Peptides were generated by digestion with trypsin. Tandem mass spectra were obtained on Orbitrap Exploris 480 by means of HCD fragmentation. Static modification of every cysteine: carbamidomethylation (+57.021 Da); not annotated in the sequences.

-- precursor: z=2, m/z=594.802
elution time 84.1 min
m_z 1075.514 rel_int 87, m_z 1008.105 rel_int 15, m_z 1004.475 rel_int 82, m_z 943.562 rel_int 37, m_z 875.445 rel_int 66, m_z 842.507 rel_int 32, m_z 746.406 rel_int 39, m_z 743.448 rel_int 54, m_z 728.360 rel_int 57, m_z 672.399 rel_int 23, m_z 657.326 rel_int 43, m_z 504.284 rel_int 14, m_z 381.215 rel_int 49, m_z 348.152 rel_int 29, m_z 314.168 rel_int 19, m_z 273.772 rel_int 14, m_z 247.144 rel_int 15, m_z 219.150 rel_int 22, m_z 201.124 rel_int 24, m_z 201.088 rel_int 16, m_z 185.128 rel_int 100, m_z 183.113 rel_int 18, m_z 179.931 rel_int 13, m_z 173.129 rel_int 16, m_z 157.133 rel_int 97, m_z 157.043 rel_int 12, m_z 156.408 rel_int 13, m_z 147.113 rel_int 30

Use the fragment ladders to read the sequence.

In neutral form, the 2+ precursor at m/z 594.802 has a mass of 1187.589 Da.

The y ladder begins at 19.018 (water plus a proton) and is read from the C-terminus:
y1 147.113: +128.095 = K
y3 381.215: +234.102 = tentatively A + Y, or F + S, or H + P, order unknown
y5 657.326: +276.111 = tentatively E + F, order unknown
y6 728.360: +71.034 = A
y8 1004.475: +276.115 = tentatively E + F, order unknown
y9 1075.514: +71.039 = A
MH+ exceeds the last y ion by 113.08, corresponding to L/I

From a start of one proton (1.007), the b ions read from the N-terminal end:
b2 185.128: +184.121 = tentatively A + L/I, order unknown
b3 314.168: +129.040 = E

From b 314.168, y 728.360 and the neutral mass: 147.08 = F

Together the steps give LAEFA(276.111 Da)(234.102 Da)K, with each open stretch written as its mass. Leu and Ile weigh the same, so both are written L.

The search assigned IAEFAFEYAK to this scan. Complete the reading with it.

FE weighs 276.111, for the gap of 276.111.
YA weighs 234.100, for the gap of 234.102.
Peptide mass: 1187.586 Da (calculated).

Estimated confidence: confident, 99%
Fragment ions:
y1 147.113
y3 381.215
y5 657.326
y6 728.360
y8 1004.475
y9 1075.514
b2 185.128
b3 314.168
y2-NH3 201.124
a2 157.133
int AE 201.088